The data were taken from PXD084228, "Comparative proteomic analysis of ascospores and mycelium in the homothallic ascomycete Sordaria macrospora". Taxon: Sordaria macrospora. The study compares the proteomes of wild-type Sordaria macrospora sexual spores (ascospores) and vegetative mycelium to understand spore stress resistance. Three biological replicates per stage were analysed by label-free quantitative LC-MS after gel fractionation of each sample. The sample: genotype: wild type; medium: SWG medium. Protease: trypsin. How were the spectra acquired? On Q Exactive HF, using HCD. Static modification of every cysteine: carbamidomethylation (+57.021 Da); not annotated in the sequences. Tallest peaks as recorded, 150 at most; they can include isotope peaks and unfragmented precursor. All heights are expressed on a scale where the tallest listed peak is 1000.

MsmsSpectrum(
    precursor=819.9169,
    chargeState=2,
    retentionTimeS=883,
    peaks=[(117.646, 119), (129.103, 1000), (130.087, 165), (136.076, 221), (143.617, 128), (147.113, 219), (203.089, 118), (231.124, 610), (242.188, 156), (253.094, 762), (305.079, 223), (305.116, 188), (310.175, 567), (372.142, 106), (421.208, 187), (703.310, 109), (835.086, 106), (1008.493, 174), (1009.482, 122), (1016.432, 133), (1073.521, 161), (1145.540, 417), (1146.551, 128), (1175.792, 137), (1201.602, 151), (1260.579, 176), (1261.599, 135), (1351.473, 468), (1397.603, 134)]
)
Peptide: IKHDHAELEQQYK 99%
Formula: C72H111N21O23; Theoretical neutral mass: 1637.8162 Da; Error: +1.9 ppm; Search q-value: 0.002; Species: Sordaria macrospora; Residues whose order the peaks leave open: I1-K2, A6-E9
Fragment annotation:
| m/z | ion |
|---|---|
| 129.103 | y1-H2O |
| 310.175 | y2 |
| 1145.540 | y9 |
| 136.076 | immonium Y |
| 147.113 | y1 |
| 421.208 | y3-NH3 |
| 1260.579 | y10 |
| 1008.493 | y8 |
| 130.087 | y1-NH3 |
| 1073.521 | b9 |
| 242.188 | b2 |
| 1201.602 | b10 |
| 1146.551 | y9 isotope |